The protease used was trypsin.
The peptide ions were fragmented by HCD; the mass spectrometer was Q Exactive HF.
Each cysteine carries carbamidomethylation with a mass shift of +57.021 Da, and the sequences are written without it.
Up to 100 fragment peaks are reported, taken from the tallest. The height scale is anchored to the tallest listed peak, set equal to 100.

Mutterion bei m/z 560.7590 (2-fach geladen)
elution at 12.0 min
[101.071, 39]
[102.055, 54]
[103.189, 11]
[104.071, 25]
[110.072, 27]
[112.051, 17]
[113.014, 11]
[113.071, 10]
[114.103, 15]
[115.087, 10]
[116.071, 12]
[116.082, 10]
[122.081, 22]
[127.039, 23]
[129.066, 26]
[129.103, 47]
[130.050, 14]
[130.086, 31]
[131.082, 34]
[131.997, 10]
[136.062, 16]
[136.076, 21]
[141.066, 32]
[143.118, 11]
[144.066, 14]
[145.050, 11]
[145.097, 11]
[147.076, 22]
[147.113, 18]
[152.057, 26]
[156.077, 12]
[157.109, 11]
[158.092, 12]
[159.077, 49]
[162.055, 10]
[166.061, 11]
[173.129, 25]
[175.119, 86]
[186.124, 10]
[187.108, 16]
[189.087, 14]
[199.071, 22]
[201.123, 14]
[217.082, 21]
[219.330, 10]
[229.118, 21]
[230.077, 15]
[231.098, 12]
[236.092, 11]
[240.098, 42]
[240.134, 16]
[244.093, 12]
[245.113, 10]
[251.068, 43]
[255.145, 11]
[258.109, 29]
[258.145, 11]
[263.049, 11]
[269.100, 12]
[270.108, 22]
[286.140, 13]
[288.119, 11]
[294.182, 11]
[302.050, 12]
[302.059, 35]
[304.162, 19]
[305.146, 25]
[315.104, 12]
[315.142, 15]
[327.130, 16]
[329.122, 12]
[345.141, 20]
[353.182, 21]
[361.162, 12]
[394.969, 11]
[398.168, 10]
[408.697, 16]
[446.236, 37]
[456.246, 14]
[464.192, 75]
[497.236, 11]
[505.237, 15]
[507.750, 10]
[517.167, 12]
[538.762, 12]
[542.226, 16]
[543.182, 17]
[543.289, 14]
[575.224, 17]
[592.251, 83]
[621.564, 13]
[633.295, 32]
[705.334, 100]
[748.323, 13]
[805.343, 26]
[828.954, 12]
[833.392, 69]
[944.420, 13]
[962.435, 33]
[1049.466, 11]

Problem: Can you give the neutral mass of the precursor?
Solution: 1119.503 Da, found by subtracting 1.00728 from the m/z and multiplying the difference by 2.

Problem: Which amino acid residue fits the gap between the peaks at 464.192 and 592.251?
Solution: Here the gap is 128.059, a match for glutamine (Q) with its residue mass of 128.059.

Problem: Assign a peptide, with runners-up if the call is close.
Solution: {"ASEQLQCER": "near certain"}

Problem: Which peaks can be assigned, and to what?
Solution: y1 (175.119) | y2 (304.162) | y3 (464.192) | y4 (592.251) | y5 (705.334) | y6 (833.392) | y7 (962.435) | y8 (1049.466) | b2 (159.077) | b3 (288.119) | y1-H2O (157.109) | y1-NH3 (158.092) | y4-NH3 (575.224) | y7-H2O (944.420) | b2-H2O (141.066) | b3-H2O (270.108) | b4-H2O (398.168) | a2 (131.082) | internal SEQ-H2O (327.130) | internal SEQ (345.141) | imm. Q (101.071) | imm. E (102.055)

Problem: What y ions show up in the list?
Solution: y1, y2, y3, y4, y5, y6, y7 and y8.

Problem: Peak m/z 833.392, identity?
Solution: The peak at m/z 833.392 belongs to y6, i.e. the last 6 residues (QLQCER), charge 1+.

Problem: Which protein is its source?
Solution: Glutenin, high molecular weight subunit PW212 (P08489, Triticum aestivum), residues 25 to 33; it is shared, with other genes numbering 19.